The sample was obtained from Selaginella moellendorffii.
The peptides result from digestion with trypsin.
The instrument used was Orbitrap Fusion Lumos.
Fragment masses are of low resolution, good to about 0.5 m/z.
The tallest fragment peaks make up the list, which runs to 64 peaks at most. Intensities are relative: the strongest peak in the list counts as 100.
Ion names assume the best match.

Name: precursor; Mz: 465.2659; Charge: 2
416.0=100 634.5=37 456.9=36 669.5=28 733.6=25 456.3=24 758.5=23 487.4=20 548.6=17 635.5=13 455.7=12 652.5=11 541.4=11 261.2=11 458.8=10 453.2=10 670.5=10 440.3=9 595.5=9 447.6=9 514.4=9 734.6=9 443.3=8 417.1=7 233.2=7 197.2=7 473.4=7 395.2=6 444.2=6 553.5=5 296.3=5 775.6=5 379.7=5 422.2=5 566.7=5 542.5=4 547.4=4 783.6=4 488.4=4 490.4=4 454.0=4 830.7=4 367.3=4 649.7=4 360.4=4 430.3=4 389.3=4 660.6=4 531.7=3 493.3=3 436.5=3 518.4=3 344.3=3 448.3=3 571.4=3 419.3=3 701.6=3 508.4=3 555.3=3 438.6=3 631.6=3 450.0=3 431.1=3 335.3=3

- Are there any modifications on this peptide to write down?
  No, nothing to report.

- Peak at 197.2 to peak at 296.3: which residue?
  The spacing of 99.1 matches valine (V), whose residue mass is 99.1.

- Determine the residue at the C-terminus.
  Arginine, i.e. R.

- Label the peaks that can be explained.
  - b2, 197.2
- b3, 296.3
- y8 2+, 416.0
- b4, 443.3
- precursor-H2O 2+, 456.3
- y5, 487.4
- y5 13C, 488.4
- b5, 514.4
- b6-H2O, 553.5
- b6, 571.4
- y6, 634.5
- y6 13C, 635.5
- y7, 733.6
- y7 13C, 734.6
- y8, 830.7

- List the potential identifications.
  VPVFAGSPR
Confidence: secure

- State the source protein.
  CNNM transmembrane domain-containing protein (SELMODRAFT_136713, D8R383), residues 249 to 257 (other genes whose proteins hold it: 1).